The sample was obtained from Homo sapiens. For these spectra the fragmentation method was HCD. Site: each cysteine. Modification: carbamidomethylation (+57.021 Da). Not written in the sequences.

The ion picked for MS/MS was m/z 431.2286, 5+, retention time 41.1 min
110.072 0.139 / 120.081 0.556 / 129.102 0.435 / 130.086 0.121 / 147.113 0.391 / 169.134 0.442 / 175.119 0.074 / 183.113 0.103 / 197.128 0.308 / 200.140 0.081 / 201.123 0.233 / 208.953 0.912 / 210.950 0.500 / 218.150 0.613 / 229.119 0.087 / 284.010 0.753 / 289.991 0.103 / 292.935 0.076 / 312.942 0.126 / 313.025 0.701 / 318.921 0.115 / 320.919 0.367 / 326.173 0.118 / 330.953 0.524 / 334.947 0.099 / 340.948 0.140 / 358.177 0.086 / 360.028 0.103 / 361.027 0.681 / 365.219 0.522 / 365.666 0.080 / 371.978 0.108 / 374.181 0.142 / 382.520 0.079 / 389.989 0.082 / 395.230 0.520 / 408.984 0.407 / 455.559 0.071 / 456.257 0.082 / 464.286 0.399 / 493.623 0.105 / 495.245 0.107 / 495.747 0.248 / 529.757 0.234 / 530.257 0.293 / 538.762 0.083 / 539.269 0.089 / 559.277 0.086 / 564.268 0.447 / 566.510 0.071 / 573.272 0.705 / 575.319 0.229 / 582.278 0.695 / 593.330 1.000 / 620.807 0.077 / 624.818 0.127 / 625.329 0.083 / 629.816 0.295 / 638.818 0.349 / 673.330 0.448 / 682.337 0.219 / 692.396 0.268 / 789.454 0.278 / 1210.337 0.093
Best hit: KTHDHQLESSLSPVEVFAK (near certain, 99%)
Modified residues: none
Molecular formula: C95H150N26O31
Calculated monoisotopic mass: 2151.0960 Da
Intensity explained: 58%
Organism: Homo sapiens
Measured neutral mass: 2151.107 Da
Order not shown by the fragments: K1-Q6, L7-E8
Fragment ions: 110.072 is imm. H | 120.081 is imm. F | 129.102 is y1-H2O | 130.086 is y1-NH3 | 147.113 is y1 | 169.134 is int(PV-CO) | 183.113 is y3^2 | 197.128 is int(PV) | 200.140 is y2-H2O | 201.123 is y2-NH3 | 218.150 is y2 | 229.119 is int(VE) | 326.173 is int(PVE) | 365.219 is y3 | 365.666 is b6-NH3^2 | 374.181 is b6^2 | 395.230 is y7^2 | 464.286 is y4 | 495.245 is b8^2 | 529.757 is b9-H2O^2 | 530.257 is b9-H2O^2 M+1 | 538.762 is b9^2 | 539.269 is b9^2 M+1 | 573.272 is b10-H2O^2 | 575.319 is y5-H2O | 582.278 is b10^2 | 593.330 is y5 | 629.816 is b11-H2O^2 | 638.818 is b11^2 | 673.330 is b12-H2O^2 | 682.337 is b12^2 | 692.396 is y6 | 789.454 is y7